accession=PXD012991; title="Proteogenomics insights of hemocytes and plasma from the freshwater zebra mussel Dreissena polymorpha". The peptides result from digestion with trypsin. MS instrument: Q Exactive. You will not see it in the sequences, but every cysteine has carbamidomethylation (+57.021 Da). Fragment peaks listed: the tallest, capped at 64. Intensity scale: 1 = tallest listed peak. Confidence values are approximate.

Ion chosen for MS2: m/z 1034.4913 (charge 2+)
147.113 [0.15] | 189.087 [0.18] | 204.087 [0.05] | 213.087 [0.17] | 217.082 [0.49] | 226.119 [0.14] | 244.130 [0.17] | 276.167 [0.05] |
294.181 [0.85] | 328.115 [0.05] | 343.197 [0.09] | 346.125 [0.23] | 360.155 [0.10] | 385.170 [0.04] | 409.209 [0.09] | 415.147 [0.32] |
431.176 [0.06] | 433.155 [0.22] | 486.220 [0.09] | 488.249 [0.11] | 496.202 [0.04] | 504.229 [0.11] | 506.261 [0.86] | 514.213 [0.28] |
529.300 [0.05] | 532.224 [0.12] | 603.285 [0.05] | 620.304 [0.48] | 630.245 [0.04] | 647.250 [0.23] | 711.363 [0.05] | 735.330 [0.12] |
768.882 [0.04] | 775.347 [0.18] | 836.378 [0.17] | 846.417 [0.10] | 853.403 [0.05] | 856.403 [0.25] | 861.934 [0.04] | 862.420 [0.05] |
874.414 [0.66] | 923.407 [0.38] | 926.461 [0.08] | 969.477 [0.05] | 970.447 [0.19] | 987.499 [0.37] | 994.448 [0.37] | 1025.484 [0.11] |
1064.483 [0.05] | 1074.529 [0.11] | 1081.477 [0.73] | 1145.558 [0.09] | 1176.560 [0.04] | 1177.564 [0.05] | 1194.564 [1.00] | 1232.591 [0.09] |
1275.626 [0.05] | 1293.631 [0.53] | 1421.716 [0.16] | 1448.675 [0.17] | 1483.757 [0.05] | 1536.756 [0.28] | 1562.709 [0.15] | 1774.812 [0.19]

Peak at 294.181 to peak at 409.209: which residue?
Observed 115.028, residue mass 115.027, matched to aspartate (D).

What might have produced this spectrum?
SEESVDKVLSASTDNPDFK, probability 99%

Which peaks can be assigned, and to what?
| m/z | ion |
|---|---|
| 147.11 | y1 |
| 294.18 | y2 |
| 409.21 | y3 |
| 506.26 | y4 |
| 620.30 | y5 |
| 735.33 | y6 |
| 836.38 | y7 |
| 923.41 | y8 |
| 994.45 | y9 |
| 1081.48 | y10 |
| 1194.56 | y11 |
| 1293.63 | y12 |
| 1421.72 | y13 |
| 711.36 | y13++ |
| 1536.76 | y14 |
| 768.88 | y14++ |
| 861.93 | y16++ |
| 926.46 | y17++ |
| 217.08 | b2 |
| 346.13 | b3 |
| 433.16 | b4 |
| 532.22 | b5 |
| 647.25 | b6 |
| 775.35 | b7 |
| 874.41 | b8 |
| 987.50 | b9 |
| 1074.53 | b10 |
| 1145.56 | b11 |
| 1232.59 | b12 |
| 1448.68 | b14 |
| 1562.71 | b15 |
| 1774.81 | b17 |
| 488.25 | y4-H2O |
| 1176.56 | y11-H2O |
| 1275.63 | y12-H2O |
| 328.12 | b3-H2O |
| 415.15 | b4-H2O |
| 514.21 | b5-H2O |
| 856.40 | b8-H2O |
| 189.09 | a2 |
| 504.23 | a5 |
| 846.42 | a8 |
| 1025.48 | parent-H2O++ |
| 213.09 | PD internal |
| 244.13 | DK internal |
| 343.20 | VDK internal |
| 360.16 | PDF internal |
| 431.18 | ESVD internal |
| 1177.56 | y11-H2O M+1 |

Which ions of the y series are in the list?
y1, y2, y3, y4, y5, y6, y7, y8, y9, y10, y11, y12, y13, y14, y16 and y17.

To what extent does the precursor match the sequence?
Expected m/z 1034.4895; deviation +1.8 ppm.